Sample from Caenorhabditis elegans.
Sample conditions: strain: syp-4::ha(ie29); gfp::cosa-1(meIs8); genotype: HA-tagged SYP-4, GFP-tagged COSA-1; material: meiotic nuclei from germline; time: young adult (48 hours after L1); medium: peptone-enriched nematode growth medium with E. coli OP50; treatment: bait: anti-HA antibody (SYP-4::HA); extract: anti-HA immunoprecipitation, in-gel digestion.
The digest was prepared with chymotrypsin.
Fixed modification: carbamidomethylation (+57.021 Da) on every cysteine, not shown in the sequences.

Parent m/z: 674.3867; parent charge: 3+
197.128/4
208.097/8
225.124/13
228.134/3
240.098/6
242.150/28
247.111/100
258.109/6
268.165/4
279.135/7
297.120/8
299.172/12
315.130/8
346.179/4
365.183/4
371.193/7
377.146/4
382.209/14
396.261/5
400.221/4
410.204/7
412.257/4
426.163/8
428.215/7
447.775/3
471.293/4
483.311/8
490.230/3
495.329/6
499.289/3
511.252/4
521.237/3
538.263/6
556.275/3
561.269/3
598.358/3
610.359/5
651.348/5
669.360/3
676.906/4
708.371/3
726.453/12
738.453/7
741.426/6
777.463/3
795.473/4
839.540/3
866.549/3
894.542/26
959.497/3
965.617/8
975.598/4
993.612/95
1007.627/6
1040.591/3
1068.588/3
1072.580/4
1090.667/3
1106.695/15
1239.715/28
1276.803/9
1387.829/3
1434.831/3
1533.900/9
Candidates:
1. LQEQGIIPGIKVDKGVVPM: 90%
Modified residues: none
Chemical formula: C91H157N23O26S
Calculated monoisotopic mass: 2020.1391 Da
Matched intensity: 44%
Bond coverage: 7 of 18
Protein match: Fructose-bisphosphate aldolase 1 (aldo-1, P54216)
Precursor neutral mass: 2020.138 Da
Peak identities: 247.111 = y2, 242.150 = b2, 1239.715 = y12, 225.124 = b2-NH3, 299.172 = internal QGI, 297.120 = internal EQG-H2O, 315.130 = internal EQG, 428.215 = internal EQGI, 371.193 = b3, 495.329 = internal PGIKV, 538.263 = b5-H2O, 610.359 = internal PGIKVD, 396.261 = internal PGIK, 651.348 = b6-H2O, 268.165 = internal IPG, 400.221 = internal VDKG, 676.906 = y13++, 471.293 = internal KVDK, 346.179 = y3, 412.257 = internal QGII, 556.275 = b5, 669.360 = b6